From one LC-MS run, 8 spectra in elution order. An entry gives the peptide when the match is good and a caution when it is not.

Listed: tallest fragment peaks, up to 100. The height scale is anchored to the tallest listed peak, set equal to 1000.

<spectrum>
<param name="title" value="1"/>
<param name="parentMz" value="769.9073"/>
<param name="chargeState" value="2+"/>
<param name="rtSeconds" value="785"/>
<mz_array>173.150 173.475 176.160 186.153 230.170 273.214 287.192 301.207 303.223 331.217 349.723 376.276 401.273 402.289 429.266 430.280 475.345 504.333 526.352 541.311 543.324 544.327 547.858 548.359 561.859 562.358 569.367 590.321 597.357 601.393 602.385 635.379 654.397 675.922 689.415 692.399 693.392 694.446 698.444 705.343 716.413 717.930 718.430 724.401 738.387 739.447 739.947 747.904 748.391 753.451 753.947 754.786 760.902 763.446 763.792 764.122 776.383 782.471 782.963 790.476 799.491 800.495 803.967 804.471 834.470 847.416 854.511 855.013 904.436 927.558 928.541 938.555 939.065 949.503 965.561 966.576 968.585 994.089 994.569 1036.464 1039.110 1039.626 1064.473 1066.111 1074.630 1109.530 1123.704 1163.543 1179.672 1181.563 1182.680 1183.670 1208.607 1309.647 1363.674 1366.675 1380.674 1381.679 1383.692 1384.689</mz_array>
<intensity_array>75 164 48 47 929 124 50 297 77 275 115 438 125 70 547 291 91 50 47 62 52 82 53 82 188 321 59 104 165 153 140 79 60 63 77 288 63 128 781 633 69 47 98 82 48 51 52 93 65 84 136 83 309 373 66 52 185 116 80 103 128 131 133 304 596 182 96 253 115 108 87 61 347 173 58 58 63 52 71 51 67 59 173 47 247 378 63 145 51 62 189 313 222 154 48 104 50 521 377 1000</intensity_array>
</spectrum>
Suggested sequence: [+229.1629]-TVC[+57.0215]DAAGC[+57.0215]VK[+229.1629] (confident, 99%)
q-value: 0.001
Marked peaks:
230.17 → tag ion
705.34 → b4
834.47 → y6
376.28 → y1
1109.53 → y8
763.45 → y5
760.90 → precursor-H2O^2
430.28 → b2
692.40 → y4
331.22 → b1
1208.61 → y9
776.38 → b5
847.42 → b6
1064.47 → b8
949.50 → y7
1163.54 → b9
904.44 → b7
590.32 → b3
475.35 → y2
635.38 → y3
303.22 → a1
402.29 → a2
748.39 → a5

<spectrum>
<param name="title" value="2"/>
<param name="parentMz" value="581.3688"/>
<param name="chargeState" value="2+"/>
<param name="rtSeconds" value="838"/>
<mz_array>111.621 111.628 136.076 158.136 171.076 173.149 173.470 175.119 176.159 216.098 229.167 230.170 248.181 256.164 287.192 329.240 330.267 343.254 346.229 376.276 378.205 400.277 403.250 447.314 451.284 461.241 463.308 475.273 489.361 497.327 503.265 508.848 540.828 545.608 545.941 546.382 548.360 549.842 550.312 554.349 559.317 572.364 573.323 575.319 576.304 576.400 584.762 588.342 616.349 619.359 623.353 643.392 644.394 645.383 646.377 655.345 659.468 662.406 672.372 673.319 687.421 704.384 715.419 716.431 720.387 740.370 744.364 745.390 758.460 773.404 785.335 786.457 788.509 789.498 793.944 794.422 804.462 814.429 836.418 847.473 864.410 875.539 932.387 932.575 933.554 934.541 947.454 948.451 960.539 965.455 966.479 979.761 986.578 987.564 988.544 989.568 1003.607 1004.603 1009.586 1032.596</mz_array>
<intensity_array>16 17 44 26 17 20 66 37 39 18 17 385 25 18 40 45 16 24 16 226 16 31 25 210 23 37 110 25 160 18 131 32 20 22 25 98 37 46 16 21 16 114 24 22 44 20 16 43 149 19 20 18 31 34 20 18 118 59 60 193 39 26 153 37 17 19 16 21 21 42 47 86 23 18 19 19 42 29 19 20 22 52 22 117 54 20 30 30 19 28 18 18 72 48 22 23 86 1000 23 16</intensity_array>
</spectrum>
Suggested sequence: [+229.1629]-GSELVAK[+229.1629] (probable, 90%)
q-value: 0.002
Marked peaks:
230.17 → tag ion
376.28 → y1
447.31 → y2
715.42 → b5
616.35 → b4
503.27 → b3
659.47 → y4
572.36 → precursor-H2O^2
546.38 → y3
786.46 → b6
875.54 → y6
287.19 → b1
687.42 → a5
475.27 → a3
788.51 → y5
758.46 → a6
346.23 → a2

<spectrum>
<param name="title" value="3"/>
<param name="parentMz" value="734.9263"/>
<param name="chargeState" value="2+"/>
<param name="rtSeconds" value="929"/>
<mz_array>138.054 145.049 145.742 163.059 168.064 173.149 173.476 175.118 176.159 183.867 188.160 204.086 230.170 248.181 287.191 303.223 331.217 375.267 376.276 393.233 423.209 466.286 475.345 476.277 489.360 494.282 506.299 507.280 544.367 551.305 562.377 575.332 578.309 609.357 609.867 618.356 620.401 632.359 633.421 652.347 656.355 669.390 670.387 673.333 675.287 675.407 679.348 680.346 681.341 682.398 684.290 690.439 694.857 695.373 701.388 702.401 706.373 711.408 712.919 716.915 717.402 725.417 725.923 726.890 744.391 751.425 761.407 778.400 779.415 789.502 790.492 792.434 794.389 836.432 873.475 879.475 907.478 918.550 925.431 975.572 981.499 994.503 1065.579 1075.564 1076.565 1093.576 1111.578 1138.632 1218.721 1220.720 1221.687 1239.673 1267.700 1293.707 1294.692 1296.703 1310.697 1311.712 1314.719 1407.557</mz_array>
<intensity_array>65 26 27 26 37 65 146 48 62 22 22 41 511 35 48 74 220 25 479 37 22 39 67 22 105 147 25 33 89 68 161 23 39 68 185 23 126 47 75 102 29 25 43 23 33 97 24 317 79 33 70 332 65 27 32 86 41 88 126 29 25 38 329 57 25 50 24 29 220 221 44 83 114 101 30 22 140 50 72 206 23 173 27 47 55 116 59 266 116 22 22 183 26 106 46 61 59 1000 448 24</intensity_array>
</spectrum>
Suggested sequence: [+229.1629]-TYGEVGASVK[+229.1629] (confident, 99%)
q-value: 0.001
Marked peaks:
230.17 → tag ion
376.28 → y1
690.44 → y5
725.92 → precursor-H2O^2
680.35 → b4
1138.63 → y9
789.50 → y6
779.42 → b5
331.22 → b1
975.57 → y8
994.50 → b8
562.38 → y3
494.28 → b2
907.48 → b7
1093.58 → b9
652.35 → a4
836.43 → b6
544.37 → y3-H2O
633.42 → y4
303.22 → a1
551.31 → b3
475.35 → y2
1076.57 → b9-H2O isotope
918.55 → y7
751.43 → a5
1075.56 → b9-H2O
466.29 → a2
1065.58 → a9
761.41 → b5-H2O
476.28 → b2-H2O
879.48 → a7

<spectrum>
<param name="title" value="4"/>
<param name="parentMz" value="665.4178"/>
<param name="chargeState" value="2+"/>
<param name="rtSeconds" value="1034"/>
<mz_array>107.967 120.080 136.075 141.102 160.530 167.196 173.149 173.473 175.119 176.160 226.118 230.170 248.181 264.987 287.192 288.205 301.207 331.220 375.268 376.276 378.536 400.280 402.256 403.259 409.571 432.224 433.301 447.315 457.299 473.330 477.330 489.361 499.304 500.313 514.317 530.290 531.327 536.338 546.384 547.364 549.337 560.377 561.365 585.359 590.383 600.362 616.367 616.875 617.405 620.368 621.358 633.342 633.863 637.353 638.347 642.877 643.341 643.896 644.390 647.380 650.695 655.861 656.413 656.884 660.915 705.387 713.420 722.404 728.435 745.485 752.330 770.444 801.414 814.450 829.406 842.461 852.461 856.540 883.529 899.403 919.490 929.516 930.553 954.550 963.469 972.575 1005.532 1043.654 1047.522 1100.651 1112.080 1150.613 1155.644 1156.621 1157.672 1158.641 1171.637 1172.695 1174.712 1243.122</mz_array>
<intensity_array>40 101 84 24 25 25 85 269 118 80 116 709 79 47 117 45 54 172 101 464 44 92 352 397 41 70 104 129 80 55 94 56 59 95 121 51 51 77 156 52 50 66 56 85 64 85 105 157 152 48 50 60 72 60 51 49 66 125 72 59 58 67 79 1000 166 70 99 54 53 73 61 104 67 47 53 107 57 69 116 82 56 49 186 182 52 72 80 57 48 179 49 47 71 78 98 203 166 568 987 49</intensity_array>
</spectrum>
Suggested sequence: [+229.1629]-GLGGAQGLAK[+229.1629] (probable, 95%)
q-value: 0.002
Marked peaks:
230.17 → tag ion
376.28 → y1
930.55 → y8
954.55 → b9
447.32 → y2
514.32 → b4
287.19 → b1
883.53 → b8
770.44 → b7
713.42 → b6
400.28 → b2
585.36 → b5
457.30 → b3
656.41 → precursor-H2O^2
745.49 → y5
1043.65 → y9

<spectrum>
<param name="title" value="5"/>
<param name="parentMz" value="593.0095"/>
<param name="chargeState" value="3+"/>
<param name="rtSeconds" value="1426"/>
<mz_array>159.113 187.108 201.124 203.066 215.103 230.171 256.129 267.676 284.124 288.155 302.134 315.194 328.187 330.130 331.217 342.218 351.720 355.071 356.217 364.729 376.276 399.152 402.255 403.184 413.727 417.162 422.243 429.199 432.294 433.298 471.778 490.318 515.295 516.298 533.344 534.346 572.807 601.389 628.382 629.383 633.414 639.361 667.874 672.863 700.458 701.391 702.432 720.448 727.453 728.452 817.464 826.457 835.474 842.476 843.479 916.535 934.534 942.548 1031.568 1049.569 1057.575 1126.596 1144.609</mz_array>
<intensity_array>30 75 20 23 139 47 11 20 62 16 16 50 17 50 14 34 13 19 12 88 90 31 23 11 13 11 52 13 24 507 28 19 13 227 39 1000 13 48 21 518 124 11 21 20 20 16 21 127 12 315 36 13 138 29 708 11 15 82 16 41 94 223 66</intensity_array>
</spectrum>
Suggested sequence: [+229.1629]-TANLVDVDSVTGK[+229.1629] (confident, 99%)
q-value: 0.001
Marked peaks:
534.35 → y3
843.48 → b6
629.38 → b4
433.30 → y2
728.45 → b5
516.30 → b3
1126.60 → b9-H2O
215.10 → int(VD)
835.47 → y6
720.45 → y5
633.41 → y4
1057.58 → b8
376.28 → y1
942.55 → b7
187.11 → int(SV)
1144.61 → b9
284.12 → int(VDS-H2O)
330.13 → int(DVD)
601.39 → a4
230.17 → tag ion
1049.57 → y8
817.46 → y6-H2O
159.11 → int(SV-CO)
203.07 → int(DS)
402.26 → b2
702.43 → y5-H2O
267.68 → y3^2
700.46 → a5
201.12 → int(VT)
328.19 → int(LVD)
288.16 → int(SVT)
1031.57 → y8-H2O
302.13 → int(VDS)
934.53 → y7
331.22 → b1
351.72 → y5-H2O^2
826.46 → b6-NH3
429.20 → int(VDVD)
916.54 → y7-H2O
403.18 → int(DSVT)
417.16 → int(DVDS)

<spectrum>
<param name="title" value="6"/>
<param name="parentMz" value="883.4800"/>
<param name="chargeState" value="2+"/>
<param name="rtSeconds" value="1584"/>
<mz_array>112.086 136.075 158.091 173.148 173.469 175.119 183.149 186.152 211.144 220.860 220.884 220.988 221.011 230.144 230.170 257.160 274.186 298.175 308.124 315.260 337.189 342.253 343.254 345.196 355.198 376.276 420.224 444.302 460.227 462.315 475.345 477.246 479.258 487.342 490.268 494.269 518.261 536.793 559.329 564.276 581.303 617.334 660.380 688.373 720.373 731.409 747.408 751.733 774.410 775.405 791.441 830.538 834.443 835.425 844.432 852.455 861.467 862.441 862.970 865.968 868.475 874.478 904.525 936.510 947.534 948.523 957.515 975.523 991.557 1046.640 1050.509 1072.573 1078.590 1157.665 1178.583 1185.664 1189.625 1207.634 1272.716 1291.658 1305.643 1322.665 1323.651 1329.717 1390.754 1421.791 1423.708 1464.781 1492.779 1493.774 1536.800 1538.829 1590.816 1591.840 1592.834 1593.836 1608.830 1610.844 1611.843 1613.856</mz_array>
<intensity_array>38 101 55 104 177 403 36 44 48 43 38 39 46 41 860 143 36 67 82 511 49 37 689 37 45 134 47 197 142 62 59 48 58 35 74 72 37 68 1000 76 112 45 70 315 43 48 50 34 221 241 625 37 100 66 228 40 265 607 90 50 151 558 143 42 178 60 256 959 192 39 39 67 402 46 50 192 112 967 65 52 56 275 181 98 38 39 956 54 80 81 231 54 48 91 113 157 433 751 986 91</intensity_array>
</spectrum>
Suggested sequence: [+229.1629]-ITDESSLPISGYVR (confident, 99%)
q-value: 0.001
Marked peaks:
559.33 → b3
1207.63 → y11
975.52 → b7
1423.71 → y13
230.17 → tag ion
343.25 → b1
791.44 → y7
862.44 → b6
874.48 → precursor-H2O^2
315.26 → a1
175.12 → y1
1078.59 → y10
688.37 → b4
1322.67 → y12
957.52 → b7-H2O
775.41 → b5
844.43 → b6-H2O
774.41 → y7-NH3
444.30 → b2
1185.66 → b9
991.56 → y9
1593.84 → b13 2nd isotope
257.16 → y2-NH3
904.53 → y8
1592.83 → b13 isotope
1189.63 → y11-H2O
581.30 → y5
136.08 → imm. Y
834.44 → a6
1329.72 → b11
1591.84 → b13
308.12 → int(SGY)
1493.77 → b12 isotope
1492.78 → b12
564.28 → y5-NH3
494.27 → y4
660.38 → a4
1072.57 → b8
298.18 → int(SLP)
1305.64 → y12-NH3
158.09 → y1-NH3
1464.78 → a12
747.41 → a5
211.14 → int(LP)
477.25 → y4-NH3
420.22 → y3-NH3
1157.67 → a9
617.33 → int(PISGYV)
355.20 → int(PISG)
112.09 → imm. R-NH3
518.26 → int(PISGY)
183.15 → int(LP-CO)
274.19 → y2

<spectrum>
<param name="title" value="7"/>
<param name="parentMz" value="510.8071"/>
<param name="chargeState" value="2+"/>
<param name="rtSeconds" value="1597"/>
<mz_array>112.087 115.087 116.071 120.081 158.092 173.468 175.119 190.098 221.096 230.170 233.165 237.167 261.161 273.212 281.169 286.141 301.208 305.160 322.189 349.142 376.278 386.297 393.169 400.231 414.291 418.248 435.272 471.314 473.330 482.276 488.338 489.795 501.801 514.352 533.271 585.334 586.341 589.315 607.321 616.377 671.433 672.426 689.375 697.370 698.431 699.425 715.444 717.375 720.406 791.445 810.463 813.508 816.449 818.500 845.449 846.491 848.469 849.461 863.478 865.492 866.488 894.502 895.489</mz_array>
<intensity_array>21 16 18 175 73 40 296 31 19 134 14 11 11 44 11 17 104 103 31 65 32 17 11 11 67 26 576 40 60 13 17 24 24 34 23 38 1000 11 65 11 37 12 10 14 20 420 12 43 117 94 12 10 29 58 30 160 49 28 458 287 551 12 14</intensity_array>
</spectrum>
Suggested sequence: [+229.1629]-ALGDLFR (probable, 90%)
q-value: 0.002
Marked peaks:
586.34 → b4
435.27 → y3
699.43 → b5
175.12 → y1
120.08 → imm. F
846.49 → b6
230.17 → tag ion
720.41 → y6
301.21 → b1
305.16 → y2-NH3
158.09 → y1-NH3
414.29 → b2
607.32 → y5
818.50 → a6
273.21 → a1
471.31 → b3
671.43 → a5
322.19 → y2
418.25 → y3-NH3
501.80 → precursor-H2O^2
533.27 → y4-NH3
112.09 → imm. R-NH3
286.14 → int(LGD)
386.30 → a2
233.17 → int(LF-CO)
589.32 → y5-H2O
261.16 → int(LF)

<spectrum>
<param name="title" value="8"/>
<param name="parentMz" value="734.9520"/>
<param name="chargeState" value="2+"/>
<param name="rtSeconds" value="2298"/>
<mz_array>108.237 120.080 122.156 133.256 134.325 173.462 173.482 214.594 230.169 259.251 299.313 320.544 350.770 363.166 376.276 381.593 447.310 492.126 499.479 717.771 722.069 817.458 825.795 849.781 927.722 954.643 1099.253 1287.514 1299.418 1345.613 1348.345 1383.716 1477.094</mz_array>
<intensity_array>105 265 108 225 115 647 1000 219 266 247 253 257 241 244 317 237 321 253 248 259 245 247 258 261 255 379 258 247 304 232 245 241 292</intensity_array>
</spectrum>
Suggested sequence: not identified

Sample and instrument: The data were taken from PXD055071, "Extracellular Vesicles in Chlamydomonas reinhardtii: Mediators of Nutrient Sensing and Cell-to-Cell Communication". The sample was obtained from Chlamydomonas reinhardtii. The study examines extracellular vesicles released by the green microalga Chlamydomonas reinhardtii at different growth stages and under nitrogen depletion. EV proteomes were compared across logarithmic growth, nitrogen depletion and plateau (stationary) stage cultures, each in triplicate. Proteins were subjected to digestion with trypsin. Instrument: Orbitrap Fusion (fragmentation by HCD).